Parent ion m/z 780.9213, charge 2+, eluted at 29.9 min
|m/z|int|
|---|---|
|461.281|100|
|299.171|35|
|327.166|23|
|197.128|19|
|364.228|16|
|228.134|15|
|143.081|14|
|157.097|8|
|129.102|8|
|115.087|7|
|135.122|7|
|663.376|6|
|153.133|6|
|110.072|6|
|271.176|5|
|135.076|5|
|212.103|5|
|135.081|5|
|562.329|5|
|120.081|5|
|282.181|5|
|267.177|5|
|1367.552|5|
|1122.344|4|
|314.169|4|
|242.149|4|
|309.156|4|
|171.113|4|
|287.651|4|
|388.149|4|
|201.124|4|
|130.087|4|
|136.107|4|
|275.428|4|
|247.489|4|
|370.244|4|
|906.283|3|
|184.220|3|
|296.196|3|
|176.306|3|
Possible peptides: {"AAVGVTGNDITTPPNK[Label:13C(6)]": 0.99}
Modifications: a heavy SILAC label on K16
Molecular formula: C60[13C]6H111N19O24
Error: +1.9 ppm
Matched intensity: 70%
Backbone bonds with an ion: 9 of 15
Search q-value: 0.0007
Residues the ladder does not order: V5-I10
Fragment matches: a2 115.087, internal-VG-CO 129.102, y1-H2O 135.122, y1-NH3 136.107, b2 143.081, y1 153.133, internal-VG 157.097, internal-AV 171.113, internal-VT 201.124, internal-PN 212.103, internal-AVG 228.134, b3 242.149, y2 267.177, a4 271.176, b4 299.171, internal-PPN 309.156, y3 364.228, internal-TGND 388.149, y4 461.281, y5 562.329, y6 663.376

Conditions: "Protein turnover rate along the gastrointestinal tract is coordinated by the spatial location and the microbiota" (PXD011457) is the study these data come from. Species: Mus musculus. Sample details: treatment: germ-free. The protein sample was treated with trypsin for digestion. Fragmentation by HCD.